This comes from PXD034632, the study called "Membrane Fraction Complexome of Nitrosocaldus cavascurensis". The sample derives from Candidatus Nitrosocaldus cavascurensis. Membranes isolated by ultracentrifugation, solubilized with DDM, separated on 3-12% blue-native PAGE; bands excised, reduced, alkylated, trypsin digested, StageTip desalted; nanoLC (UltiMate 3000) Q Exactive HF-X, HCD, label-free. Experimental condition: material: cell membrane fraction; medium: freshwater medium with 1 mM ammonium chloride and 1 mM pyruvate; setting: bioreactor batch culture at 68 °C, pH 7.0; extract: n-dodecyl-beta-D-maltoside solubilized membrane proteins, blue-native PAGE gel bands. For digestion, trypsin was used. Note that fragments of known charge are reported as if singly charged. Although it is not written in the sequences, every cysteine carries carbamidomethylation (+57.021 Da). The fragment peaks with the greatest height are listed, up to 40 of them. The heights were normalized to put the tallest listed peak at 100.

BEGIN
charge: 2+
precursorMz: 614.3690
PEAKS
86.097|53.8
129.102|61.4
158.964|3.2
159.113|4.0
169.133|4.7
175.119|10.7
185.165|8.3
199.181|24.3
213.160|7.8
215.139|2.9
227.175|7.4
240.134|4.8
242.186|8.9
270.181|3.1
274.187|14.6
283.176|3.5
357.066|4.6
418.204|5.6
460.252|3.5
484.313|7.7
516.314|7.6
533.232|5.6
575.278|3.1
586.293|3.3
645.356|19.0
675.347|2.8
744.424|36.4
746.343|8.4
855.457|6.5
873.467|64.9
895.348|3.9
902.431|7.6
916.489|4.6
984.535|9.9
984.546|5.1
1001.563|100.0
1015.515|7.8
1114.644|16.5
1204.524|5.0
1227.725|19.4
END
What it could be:
#1 ILKEVELEVR 99%
Modifications: none; Mass error: +0.0 ppm; Bond coverage: 8 of 9; From protein: Putative radical SAM domain protein (NCAV_1276, A0A2K5AS20); Position in protein: 275-284; Organism: Candidatus Nitrosocaldus; Precursor neutral mass: 1226.723 Da; Stretches of unproven order: L7-E8
Explained peaks: 86.097 (immonium L/I); 175.119 (y1); 199.181 (a2); 227.175 (b2); 242.186 (internal LK); 274.187 (y2); 484.313 (b4); 516.314 (y4); 645.356 (y5); 744.424 (y6); 855.457 (y7-H2O); 873.467 (y7); 984.535 (y8-NH3); 1001.563 (y8); 1114.644 (y9); 1227.725 (prec)